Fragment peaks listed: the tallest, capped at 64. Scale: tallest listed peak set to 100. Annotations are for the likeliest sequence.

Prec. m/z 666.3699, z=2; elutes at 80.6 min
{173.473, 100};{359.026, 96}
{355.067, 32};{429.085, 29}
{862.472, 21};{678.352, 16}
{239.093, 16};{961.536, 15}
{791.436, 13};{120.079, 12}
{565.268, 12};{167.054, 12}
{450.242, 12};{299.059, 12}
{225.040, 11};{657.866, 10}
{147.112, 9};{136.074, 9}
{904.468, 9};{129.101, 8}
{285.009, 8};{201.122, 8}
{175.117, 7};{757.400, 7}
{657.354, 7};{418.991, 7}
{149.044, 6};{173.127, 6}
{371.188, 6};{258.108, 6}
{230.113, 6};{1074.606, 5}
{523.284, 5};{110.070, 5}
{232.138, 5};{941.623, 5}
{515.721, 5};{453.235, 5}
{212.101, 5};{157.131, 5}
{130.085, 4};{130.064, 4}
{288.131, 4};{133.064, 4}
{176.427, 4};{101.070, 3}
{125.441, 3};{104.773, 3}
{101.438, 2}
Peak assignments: y8 (862.472) | y6 (678.352) | y9 (961.536) | y7 (791.436) | imm(F) (120.079) | y5 (565.268) | y4 (450.242) | y1 (175.117) | prec-H2O^2 (657.354) | b3 (371.188) | b2 (258.108) | a2 (230.113) | b5-H2O (523.284) | b4-NH3 (453.235) | a1 (101.070)
First choice: QEIVALLN[+0.9840]GFAR, 99%
Modified residues: deamidation on N8
Monoisotopic mass: 1330.7245 Da
Share of listed intensity explained: 24%
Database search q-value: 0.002
From protein: ERO1 beta isoform X1 (ROHU_023143, A0A498MXQ8)
Location: 361-372
Species: Labeo rohita
Neutral mass: 1330.725 Da

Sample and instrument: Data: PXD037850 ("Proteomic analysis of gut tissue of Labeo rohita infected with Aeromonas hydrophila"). The sample material stems from Labeo rohita. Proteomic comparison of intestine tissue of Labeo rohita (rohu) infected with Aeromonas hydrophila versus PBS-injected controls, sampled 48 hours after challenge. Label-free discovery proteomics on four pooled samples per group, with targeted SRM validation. Conditions of this sample: material: intestine tissue; treatment: vehicle (PBS injection); time: 48 hours post infection. The peptides result from digestion with trypsin. Instrument = Orbitrap Fusion; fragmentation = HCD.